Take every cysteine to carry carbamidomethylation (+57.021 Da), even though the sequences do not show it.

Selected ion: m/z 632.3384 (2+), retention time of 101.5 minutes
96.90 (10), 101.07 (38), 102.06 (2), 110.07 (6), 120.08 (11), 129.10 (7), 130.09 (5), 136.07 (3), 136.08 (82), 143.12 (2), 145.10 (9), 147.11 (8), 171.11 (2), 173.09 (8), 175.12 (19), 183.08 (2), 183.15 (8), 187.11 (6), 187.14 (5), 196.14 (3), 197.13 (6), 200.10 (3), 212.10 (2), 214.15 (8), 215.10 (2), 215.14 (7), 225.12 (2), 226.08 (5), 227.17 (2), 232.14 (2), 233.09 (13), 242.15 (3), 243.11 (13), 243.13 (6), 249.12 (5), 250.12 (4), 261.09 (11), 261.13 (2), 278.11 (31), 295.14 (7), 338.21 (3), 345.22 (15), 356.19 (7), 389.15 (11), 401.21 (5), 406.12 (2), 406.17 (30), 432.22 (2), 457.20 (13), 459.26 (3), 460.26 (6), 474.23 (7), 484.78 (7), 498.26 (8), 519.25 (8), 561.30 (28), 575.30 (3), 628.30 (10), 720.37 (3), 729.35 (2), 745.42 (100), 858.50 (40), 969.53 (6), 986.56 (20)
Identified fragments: 175.12 y1; 345.22 y3; 561.30 y5; 745.42 y7; 858.50 y8; 986.56 y9; 278.11 b2; 406.17 b3; 519.25 b4; 969.53 y9-NH3; 484.78 y9-H2O++; 261.09 b2-NH3; 389.15 b3-NH3; 250.12 a2; 143.12 int. GI-CO; 171.11 int. GI; 214.15 int. QI-CO; 227.17 int. IL; 242.15 int. QI; 243.11 int. NQ; 356.19 int. NQI; 101.07 imm Q; 102.06 imm E; 136.08 imm Y
Peptide: YNQILASEGIR
Conf.: very high
Chemical formula: C55H90N16O18 | Intensity explained: 69% | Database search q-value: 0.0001 | Measured neutral mass: 1262.662 Da | Residues the ladder does not order: Y1-N2, L5-A6, S7-E8, G9-I10

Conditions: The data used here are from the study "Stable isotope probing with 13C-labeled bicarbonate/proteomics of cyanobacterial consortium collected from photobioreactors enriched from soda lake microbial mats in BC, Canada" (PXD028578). Sample details: organism: cyanobacterial consortium (Candidatus Phormidium alkaliphilum with heterotrophic bacteria); material: cell pellet; treatment: 13C-bicarbonate (2% 13C); setting: stirred photobioreactor, 16:8 h light:dark. enzyme=trypsin. Setup: Q Exactive, HCD.